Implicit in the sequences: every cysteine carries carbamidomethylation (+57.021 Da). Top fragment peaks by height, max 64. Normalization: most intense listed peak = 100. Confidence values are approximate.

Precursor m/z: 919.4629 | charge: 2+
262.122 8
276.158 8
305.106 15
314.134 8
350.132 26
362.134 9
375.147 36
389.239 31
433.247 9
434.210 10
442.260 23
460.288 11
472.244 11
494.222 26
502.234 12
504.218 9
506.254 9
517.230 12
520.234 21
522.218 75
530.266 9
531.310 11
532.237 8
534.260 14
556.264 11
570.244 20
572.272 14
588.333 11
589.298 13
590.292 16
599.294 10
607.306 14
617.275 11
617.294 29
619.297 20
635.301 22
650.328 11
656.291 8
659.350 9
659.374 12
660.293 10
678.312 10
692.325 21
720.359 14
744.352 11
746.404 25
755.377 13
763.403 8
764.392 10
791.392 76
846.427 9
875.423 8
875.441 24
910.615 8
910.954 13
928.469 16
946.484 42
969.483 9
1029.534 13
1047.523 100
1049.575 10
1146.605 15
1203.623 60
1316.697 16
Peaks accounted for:
mz,ion
276.16,y2 +EK
389.24,y3 +I
531.31,y5 +AA
588.33,y6 +G
659.37,y7 +A
746.40,y8 +S
875.44,y9 +E
946.48,y10 +A
1047.52,y11 +T
1146.61,y12 +V
1203.62,y13 +G
1316.70,y14 +L
375.15,b4
522.22,b5 +F
635.30,b6 +L
692.33,b7 +G
791.39,b8 +V
442.26,y4-H2O
928.47,y10-H2O
1029.53,y11-H2O
875.42,y18-NH3 2+
617.29,b6-H2O
494.22,a5
607.31,a6
763.40,a8
910.95,prec-NH3 2+
350.13,int(SDF)
Match: ATSDFLGVTAESAGAAIEK - very strong
Elemental formula: C79H128N20O30 | Intensity explained: 64% | Bonds covered: 13 of 18 | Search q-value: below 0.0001 | Protein: Cell envelope integrity protein EipA (eipA, A0A0H3C6G3) | Residues: 89-107 | Protein's organism: Caulobacter vibrioides | Residues whose order the peaks leave open: A1-D4, E18-K19

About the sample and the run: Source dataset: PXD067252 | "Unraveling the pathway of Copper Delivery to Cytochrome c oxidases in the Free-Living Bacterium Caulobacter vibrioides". The sample was sourced from Caulobacter vibrioides NA1000. Sample conditions: strain: NA1000; material: whole cells. Proteolytic enzyme: trypsin. Source instrument: timsTOF Pro.